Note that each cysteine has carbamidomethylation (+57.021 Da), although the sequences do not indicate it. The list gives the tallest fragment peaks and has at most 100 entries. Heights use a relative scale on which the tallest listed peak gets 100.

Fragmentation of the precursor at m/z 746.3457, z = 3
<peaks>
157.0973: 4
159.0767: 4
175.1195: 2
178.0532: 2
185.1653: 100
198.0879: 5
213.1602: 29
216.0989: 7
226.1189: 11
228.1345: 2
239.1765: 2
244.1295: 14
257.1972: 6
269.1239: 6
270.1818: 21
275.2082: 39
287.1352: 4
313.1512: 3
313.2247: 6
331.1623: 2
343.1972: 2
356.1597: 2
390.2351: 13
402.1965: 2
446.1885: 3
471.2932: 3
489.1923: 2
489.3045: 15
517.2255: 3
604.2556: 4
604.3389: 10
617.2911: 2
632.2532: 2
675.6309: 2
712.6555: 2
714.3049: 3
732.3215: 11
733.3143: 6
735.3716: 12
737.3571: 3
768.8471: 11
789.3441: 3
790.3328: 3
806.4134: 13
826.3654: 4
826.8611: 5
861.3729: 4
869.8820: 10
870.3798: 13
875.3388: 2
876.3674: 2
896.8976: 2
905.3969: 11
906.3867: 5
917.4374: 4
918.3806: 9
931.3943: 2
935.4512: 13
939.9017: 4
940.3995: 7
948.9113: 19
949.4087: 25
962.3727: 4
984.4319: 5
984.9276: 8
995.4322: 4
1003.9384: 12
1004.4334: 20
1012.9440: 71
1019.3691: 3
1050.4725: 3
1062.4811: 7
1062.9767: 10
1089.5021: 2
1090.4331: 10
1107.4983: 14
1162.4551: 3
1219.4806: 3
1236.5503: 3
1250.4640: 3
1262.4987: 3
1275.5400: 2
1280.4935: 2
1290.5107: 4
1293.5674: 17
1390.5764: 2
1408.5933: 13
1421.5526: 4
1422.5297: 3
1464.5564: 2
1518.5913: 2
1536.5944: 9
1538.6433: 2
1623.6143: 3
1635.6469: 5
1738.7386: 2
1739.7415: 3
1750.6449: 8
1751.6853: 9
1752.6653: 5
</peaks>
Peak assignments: 275.2082 y_2+ +KK; 390.2351 y_3+ +D; 489.3045 y_4+ +V; 735.3716 y_6+ +MD; 806.4134 y_7+ +A; 935.4512 y_8+ +E; 1050.4725 y_9+ +D; 1107.4983 y_10+ +G; 1236.5503 y_11+ +E; 1293.5674 y_12+ +G; 1408.5933 y_13+ +D; 768.8471 y_14++ +K; 826.3654 y_15++ +D; 1738.7386 y_16+ +S; 869.8820 y_16++; 905.3969 y_17++ +A; 948.9113 y_18++ +S; 984.4319 y_19++ +A; 1012.9440 y_20++ +G; 675.6309 y_20+++; 1062.4811 y_21++ +V; 213.1602 b_2+ +LV; 270.1818 b_3+ +G; 257.1972 y_2-H2O+; 471.2932 y_4-H2O+; 917.4374 y_8-H2O+; 517.2255 y_9-NH3++; 1089.5021 y_10-H2O+; 1390.5764 y_13-H2O+; 861.3729 y_16-NH3++; 939.9017 y_18-H2O++; 940.3995 y_18-NH3++; 1003.9384 y_20-H2O++; 1004.4334 y_20-NH3++; 185.1653 a_2+; 157.0973 int. VG; 159.0767 int. AS; 198.0879 int. GAS-H2O; 216.0989 int. GAS; 228.1345 int. VGA; 244.1295 int. DK; 287.1352 int. GASA; 313.1512 int. SDK-H2O; 331.1623 int. SDK; 343.1972 int. VDK; 402.1965 int. ASDK; 446.1885 int. SDKD; 826.8611 y_15++ isotope; 870.3798 y_16++ isotope; 949.4087 y_18++ isotope; 984.9276 y_19++ isotope; 1062.9767 y_21++ isotope; 1739.7415 y_16+ isotope
Proposed peptide: LVGASASDKDGEGDEAMDVDKK, firm, 99%
Formula: C90H149N25O39S | Bond coverage: 19 of 21 | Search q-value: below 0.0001 | Source protein: Replication factor C subunit 2 (FUG_LOCUS257669, A0A2H3G6U9) | Species: Gibberella zeae | Stretches of unproven order: M17-D18

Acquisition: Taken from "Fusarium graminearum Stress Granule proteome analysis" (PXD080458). The biological source of the sample is Fusarium graminearum. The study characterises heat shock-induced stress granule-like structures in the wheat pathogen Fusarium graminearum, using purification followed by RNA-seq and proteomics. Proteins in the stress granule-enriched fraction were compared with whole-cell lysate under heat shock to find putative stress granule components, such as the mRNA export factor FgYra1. Protein digestion was performed with trypsin. The instrument in this experiment was Q Exactive.